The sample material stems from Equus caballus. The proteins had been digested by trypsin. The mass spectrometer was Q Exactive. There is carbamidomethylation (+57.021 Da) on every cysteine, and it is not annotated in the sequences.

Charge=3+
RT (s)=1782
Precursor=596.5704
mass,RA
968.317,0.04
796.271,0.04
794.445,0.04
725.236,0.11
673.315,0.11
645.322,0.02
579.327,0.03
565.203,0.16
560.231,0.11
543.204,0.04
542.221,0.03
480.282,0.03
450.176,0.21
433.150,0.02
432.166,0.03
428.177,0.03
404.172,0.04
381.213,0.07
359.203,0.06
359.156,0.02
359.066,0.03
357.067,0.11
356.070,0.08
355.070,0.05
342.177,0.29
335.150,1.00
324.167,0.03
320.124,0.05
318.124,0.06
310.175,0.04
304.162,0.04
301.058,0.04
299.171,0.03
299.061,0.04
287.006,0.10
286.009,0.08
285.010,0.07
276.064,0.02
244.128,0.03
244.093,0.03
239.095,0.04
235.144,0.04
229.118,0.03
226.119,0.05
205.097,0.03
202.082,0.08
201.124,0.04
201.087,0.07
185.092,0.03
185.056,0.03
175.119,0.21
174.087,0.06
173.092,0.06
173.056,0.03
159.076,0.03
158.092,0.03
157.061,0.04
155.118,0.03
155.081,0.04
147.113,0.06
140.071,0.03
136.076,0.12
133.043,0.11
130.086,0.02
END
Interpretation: NSDKDIFGDACDN(+0.98)CR (firm, 99%)
Modifications: deamidation on N13 | Formula: C69H106N22O30S2 | Calculated monoisotopic mass: 1786.6887 Da | Share of listed intensity explained: 59% | Bond coverage: 10 of 14 | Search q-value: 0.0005 | Source protein: Thrombospondin-4 (THBS4, F7E0P3) | Protein positions: 533-547 | Species: Equus caballus
Matched peaks: 133.04 = imm(C(cam)), 158.09 = y1-NH3, 173.06 = int(GD), 174.09 = a2, 175.12 = y1, 185.06 = b2-NH3, 201.12 = int(DI-CO), 202.08 = b2, 205.10 = int(FG), 229.12 = int(DI), 244.09 = int(GDA), 244.13 = int(DK), 276.06 = int(CD), 318.12 = y2-NH3, 320.12 = int(FGD), 335.15 = y2, 359.16 = int(DKD), 428.18 = b4-NH3, 432.17 = y3-H2O, 433.15 = y3-NH3, 450.18 = y3, 542.22 = b5-H2O, 543.20 = b5-NH3, 560.23 = b5, 565.20 = y4, 645.32 = a6, 673.32 = b6, 725.24 = y5, 796.27 = y6, 968.32 = y8